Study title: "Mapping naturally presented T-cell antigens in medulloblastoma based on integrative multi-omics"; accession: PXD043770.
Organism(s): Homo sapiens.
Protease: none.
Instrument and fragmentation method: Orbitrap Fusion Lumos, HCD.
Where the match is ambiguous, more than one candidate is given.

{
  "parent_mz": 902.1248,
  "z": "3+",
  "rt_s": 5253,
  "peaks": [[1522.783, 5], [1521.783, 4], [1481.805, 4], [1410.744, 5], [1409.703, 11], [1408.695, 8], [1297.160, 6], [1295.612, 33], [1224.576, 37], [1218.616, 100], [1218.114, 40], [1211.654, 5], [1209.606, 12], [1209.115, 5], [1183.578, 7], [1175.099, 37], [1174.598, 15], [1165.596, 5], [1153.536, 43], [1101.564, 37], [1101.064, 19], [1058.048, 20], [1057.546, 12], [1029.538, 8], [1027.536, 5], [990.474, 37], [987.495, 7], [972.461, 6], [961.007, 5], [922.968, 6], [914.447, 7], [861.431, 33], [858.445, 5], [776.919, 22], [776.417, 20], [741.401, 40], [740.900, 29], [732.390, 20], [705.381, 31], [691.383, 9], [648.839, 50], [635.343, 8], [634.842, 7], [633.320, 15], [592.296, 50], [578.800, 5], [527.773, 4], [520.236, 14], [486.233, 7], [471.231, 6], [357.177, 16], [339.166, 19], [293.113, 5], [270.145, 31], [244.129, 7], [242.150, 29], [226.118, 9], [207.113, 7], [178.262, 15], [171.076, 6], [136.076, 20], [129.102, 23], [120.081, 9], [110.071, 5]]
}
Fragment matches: y4 520.24; y5 633.32; y6 732.39; y7 861.43; y8 990.47; y9 1153.54; y10 1224.58; y11 1295.61; y12 1408.70; y13 1521.78; y18^2 1057.55; y19^2 1101.06; y20^2 1174.60; y21^2 1218.11; b2 171.08; b3 270.15; b4 357.18; b9^2 471.23; b10^2 527.77; b11 1183.58; b11^2 592.30; b12^2 648.84; b13^2 705.38; b14^2 740.90; b15^2 776.42; y8-H2O 972.46; y21-H2O^2 1209.12; y21-NH3^2 1209.61; b4-H2O 339.17; b5-H2O 486.23; a3 242.15; internal GVS-H2O 226.12; internal GVS 244.13; internal YE 293.11; immonium H 110.07; immonium F 120.08; immonium Y 136.08; b14^2 13C 741.40; b15^2 13C 776.92; y18^2 13C 1058.05; y19^2 13C 1101.56; y20^2 13C 1175.10; y21^2 13C 1218.62; y12 13C 1409.70; y13 13C 1522.78
Proposed sequence: [Acetyl]-AGVSFSGHRLELLAAYEEVIREES
Certainty: 99%
Elemental formula: C119H186N32O40
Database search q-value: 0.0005
From protein: Drebrin (DBN1, Q16643)
Taxon: Homo sapiens
Residues whose order the peaks leave open: A1-G2, G7-R9, R21-S24